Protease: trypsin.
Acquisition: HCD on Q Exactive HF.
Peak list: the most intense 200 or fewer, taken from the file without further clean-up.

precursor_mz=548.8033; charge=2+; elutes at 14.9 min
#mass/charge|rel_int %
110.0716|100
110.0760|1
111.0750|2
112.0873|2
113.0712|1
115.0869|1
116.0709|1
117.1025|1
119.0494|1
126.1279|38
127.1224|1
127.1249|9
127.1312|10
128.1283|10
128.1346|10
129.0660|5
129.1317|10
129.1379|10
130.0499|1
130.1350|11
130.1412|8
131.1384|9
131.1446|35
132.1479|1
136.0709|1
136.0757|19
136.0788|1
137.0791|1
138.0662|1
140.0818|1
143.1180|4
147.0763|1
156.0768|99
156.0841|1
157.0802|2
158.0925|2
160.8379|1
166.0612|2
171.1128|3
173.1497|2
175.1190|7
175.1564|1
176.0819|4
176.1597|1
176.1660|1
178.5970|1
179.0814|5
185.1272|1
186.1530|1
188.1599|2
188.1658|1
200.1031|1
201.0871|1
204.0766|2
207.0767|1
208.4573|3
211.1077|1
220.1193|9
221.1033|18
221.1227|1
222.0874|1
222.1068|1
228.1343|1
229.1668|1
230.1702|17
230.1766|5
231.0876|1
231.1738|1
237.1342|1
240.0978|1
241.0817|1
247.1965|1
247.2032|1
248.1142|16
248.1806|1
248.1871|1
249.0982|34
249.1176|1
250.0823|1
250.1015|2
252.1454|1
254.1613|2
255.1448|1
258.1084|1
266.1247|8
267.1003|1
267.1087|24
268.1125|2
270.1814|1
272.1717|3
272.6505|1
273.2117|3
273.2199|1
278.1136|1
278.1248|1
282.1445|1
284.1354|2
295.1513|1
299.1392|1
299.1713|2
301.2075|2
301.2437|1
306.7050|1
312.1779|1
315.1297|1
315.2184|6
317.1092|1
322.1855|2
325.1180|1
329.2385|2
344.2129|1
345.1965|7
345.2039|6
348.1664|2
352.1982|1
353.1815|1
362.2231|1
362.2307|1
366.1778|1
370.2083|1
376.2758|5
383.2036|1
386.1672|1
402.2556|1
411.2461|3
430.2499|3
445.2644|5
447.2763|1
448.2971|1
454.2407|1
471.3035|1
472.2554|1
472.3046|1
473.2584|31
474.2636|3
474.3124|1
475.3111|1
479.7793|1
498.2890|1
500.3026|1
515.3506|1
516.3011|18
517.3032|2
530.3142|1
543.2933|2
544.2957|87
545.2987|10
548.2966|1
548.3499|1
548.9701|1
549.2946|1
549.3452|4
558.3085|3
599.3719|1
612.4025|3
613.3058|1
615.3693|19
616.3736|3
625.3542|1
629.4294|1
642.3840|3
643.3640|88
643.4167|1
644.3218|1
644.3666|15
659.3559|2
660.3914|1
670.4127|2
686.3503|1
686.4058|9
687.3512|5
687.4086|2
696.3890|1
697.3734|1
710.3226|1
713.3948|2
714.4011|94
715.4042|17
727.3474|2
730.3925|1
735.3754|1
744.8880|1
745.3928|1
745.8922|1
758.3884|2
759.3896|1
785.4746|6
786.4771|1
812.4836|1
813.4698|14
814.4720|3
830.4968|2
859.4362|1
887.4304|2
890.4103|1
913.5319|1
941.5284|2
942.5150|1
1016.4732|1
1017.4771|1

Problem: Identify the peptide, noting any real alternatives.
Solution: [+229.1629]-DQAVAVQH
Match confidence: confident

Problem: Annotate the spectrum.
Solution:
ion	m/z
y1	156.0768
y2	284.1354
y3	383.2036
y4	454.2407
b1	345.1965
b2	473.2584
b3	544.2957
b4	643.3640
b5	714.4011
b6	813.4698
b7	941.5284
y1-H2O	138.0662
y2-H2O	266.1247
y2-NH3	267.1087
y3-NH3	366.1778
y7-NH3	735.3754
b4-H2O	625.3542
b5-H2O	696.3890
b5-NH3	697.3734
a2	445.2644
a3	516.3011
a4	615.3693
a5	686.4058
a6	785.4746
a7	913.5319
internal AV-CO	143.1180
internal AV	171.1128
internal QA	200.1031
internal VQ	228.1343
internal VAV	270.1814
internal QAV	299.1713
internal QAVA	370.2083
imm H	110.0716
whole tag	230.1702
reporter	126.1279
reporter	127.1224
reporter	127.1249
reporter	127.1312
reporter	128.1283
reporter	128.1346
reporter	129.1317
reporter	129.1379
reporter	130.1350
reporter	130.1412
reporter	131.1384
reporter	131.1446
imm H iso1	111.0750
reporter iso1	132.1479
y1 iso1	157.0802
whole tag iso1	231.1738
y2-NH3 iso1	268.1125
b2 iso1	474.2636
a3 iso1	517.3032
b3 iso1	545.2987
a4 iso1	616.3736
b4 iso1	644.3666
a5 iso1	687.4086
b5 iso1	715.4042
a6 iso1	786.4771
b6 iso1	814.4720

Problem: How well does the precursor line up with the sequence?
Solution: +4.1 ppm, based on a calculated m/z of 548.8011.